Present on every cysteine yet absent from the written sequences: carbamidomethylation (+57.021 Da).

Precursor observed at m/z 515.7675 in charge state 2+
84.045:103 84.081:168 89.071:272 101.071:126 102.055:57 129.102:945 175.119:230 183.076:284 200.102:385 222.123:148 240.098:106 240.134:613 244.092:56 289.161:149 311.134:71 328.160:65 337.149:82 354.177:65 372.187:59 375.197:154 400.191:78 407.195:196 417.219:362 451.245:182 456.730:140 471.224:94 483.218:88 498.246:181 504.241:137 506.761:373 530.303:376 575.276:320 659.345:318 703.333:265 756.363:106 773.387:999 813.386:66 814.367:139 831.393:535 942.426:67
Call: EKNEIQNR (prob. 0.99)
Calculated monoisotopic mass: 1029.5203 Da
Precursor mass error: +0.1 ppm
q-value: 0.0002
Protein match: Unconventional myosin-XVIIIa (MYO18A, Q92614)
Location: 1740-1747
Order taken from the database: none
What each peak is:
- y1, 175.119
- y2, 289.161
- y3, 417.219
- y4, 530.303
- y5, 659.345
- y6, 773.387
- y7^2+, 451.245
- b3, 372.187
- y3-NH3, 400.191
- y6-NH3, 756.363
- b2-H2O, 240.134
- b3-H2O, 354.177
- b4-H2O, 483.218
- a1, 102.055
- precursor-H2O^2+, 506.761
- internal NE, 244.092
- imm. E-H2O, 84.045
- imm. K-NH3, 84.081
- imm. Q, 101.071
Further peaks fit a co-eluting peptide: AQQQAEAER (2+), giving b2 200.102, b3 328.160, y3 375.197, y4 504.241, y5 575.276, y6 703.333, y7 831.393

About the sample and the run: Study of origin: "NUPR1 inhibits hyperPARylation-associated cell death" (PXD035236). Sample origin: Homo sapiens. Recorded for this sample: strain: MiaPaCa-2; material: cell lysate immunoprecipitate; genotype: Flag-NUPR1 overexpression; treatment: control (complete DMEM); time: 24 h; extract: anti-Flag immunoprecipitation. Enzyme used for proteolysis: trypsin. The peptide ions were fragmented by HCD; the mass spectrometer was Q Exactive Plus.